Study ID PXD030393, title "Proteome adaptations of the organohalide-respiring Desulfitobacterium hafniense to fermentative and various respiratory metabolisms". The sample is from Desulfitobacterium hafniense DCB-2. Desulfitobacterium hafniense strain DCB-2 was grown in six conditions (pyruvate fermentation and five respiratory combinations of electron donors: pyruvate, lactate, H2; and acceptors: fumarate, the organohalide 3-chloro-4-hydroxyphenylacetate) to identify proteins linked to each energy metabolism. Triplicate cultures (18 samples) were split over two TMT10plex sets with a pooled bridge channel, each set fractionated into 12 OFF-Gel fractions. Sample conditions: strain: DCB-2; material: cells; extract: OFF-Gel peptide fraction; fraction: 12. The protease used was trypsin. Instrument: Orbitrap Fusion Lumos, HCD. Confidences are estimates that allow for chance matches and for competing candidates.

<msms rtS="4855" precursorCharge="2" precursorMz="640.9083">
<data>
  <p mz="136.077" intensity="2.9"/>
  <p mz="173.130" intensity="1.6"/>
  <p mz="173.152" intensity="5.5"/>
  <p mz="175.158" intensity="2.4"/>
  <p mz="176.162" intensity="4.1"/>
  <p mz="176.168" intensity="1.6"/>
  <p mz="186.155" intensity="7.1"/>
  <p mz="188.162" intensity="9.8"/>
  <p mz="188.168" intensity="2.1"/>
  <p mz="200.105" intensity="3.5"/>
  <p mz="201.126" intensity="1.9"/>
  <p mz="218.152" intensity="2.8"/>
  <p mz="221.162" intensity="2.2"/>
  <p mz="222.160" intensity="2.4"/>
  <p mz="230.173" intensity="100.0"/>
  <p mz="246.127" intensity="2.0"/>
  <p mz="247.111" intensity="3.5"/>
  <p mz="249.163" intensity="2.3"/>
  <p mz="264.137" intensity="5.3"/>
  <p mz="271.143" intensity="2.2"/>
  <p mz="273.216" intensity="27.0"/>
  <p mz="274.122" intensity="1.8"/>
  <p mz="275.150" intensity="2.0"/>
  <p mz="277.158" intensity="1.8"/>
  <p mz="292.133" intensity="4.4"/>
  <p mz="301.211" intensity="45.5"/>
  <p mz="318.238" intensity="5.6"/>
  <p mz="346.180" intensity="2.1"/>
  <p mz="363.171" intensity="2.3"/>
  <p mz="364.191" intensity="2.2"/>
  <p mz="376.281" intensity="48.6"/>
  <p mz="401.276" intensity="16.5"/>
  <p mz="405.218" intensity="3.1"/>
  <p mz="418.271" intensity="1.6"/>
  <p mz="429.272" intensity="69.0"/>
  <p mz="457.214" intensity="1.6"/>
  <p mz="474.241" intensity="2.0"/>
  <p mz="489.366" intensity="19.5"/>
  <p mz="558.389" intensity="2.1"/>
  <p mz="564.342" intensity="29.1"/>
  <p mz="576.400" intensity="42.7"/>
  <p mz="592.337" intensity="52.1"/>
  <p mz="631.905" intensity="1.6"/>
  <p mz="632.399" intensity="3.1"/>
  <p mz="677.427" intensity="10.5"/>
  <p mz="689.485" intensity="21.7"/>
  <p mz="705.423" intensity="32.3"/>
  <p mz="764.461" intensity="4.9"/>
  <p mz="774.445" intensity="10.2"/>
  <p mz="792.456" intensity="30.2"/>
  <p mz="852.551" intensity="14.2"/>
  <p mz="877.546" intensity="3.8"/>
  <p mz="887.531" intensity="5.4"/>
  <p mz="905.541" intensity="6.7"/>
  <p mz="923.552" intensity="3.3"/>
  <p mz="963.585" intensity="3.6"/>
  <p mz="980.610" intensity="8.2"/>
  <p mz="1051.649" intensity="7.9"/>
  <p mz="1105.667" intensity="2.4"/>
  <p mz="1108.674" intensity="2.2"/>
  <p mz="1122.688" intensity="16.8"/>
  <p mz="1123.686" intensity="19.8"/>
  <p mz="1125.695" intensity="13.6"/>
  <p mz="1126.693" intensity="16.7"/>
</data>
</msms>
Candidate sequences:
  [+229.1629]-AQYLSIK[+229.1629] | 0.99
PTMs: a TMT 6/10/11-plex tag on the N-terminus and a TMT 6/10/11-plex tag on K7
Calculated monoisotopic mass: 1279.7906 Da
Backbone bonds with an ion: 6 of 6
Precursor neutral mass: 1279.802 Da
Peak identities:
  230.173 cleaved tag
  429.272 b(2)
  592.337 b(3)
  376.281 y(1)
  301.211 b(1)
  576.400 y(3)
  705.423 b(4)
  792.456 b(5)
  564.342 a(3)
  273.216 a(1)
  689.485 y(4)
  489.366 y(2)
  401.276 a(2)
  852.551 y(5)
  677.427 a(4)
  774.445 b(5)-H2O
  980.610 y(6)
  905.541 b(6)
  887.531 b(6)-H2O
  264.137 QY-CO internal
  764.461 a(5)
  292.133 QY internal
  877.546 a(6)
  963.585 y(6)-NH3
  632.399 p-NH3^2
  405.218 QYL internal
  136.077 imm(Y)
  249.163 YL-CO internal
  364.191 YLS internal
  346.180 YLS-H2O internal
  558.389 y(3)-H2O
  201.126 LS internal
  277.158 YL internal
  631.905 p-H2O^2
  173.130 LS-CO internal